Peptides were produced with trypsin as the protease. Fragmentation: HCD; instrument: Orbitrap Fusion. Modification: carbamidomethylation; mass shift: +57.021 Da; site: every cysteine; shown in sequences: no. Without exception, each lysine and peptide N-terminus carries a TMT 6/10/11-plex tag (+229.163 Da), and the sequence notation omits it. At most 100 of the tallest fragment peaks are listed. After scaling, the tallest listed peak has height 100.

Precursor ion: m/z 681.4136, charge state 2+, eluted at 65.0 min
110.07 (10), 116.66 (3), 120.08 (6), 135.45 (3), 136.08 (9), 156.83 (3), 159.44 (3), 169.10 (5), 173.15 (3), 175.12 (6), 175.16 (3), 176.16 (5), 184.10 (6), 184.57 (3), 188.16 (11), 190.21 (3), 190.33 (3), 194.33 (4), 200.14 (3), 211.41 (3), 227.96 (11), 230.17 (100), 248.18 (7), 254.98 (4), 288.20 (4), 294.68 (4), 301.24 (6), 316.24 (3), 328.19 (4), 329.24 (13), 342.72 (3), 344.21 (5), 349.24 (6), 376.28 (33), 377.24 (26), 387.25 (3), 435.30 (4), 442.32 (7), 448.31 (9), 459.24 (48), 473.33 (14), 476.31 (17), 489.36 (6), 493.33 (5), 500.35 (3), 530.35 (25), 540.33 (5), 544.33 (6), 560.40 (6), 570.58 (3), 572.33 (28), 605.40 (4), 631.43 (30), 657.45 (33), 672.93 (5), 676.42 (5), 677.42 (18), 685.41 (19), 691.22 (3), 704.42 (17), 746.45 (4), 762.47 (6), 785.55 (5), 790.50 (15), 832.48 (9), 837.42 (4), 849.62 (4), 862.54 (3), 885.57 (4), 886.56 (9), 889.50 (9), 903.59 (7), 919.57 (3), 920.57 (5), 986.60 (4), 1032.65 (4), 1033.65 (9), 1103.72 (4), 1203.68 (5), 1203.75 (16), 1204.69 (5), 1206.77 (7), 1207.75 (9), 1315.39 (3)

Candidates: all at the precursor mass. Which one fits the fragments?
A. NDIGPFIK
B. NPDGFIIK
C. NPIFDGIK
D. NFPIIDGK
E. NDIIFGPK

E (NDIIFGPK).

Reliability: almost certain
Marked peaks:
- imm(F), 120.08
- tag ion, 230.17
- b1, 344.21
- y1, 376.28
- b2, 459.24
- y2, 473.33
- y3, 530.35
- a3, 544.33
- b3, 572.33
- y4, 677.42
- b4, 685.41
- y5, 790.50
- b5, 832.48
- y6-NH3, 886.56
- b6, 889.50
- y6, 903.59